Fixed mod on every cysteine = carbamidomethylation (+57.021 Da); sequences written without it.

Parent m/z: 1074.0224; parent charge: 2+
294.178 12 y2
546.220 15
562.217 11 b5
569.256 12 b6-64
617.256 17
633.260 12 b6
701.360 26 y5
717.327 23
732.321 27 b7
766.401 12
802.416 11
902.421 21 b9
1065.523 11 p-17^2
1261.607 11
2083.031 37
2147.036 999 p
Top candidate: GLEM(ox)DAVAVTEEGKPYFFK
Match confidence: 0.90
Close rivals: none
Molecular formula: C98H147N21O31S | Theoretical neutral mass: 2146.0293 Da | Precursor error: +0.5 ppm | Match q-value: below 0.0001 | Protein: Hemopexin (hpxa, A0A673WES4) | Residues whose order the peaks leave open: G1-D5, A8-V9, T10-K14, P15-F17, F18-K19

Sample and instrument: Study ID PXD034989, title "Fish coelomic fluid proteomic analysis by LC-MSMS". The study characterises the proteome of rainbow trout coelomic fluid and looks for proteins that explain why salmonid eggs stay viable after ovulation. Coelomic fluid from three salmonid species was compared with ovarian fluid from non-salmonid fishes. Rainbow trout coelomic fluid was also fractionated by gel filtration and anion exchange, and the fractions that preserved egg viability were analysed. The protein sample was treated with trypsin for digestion. Analysis was carried out on timsTOF Pro.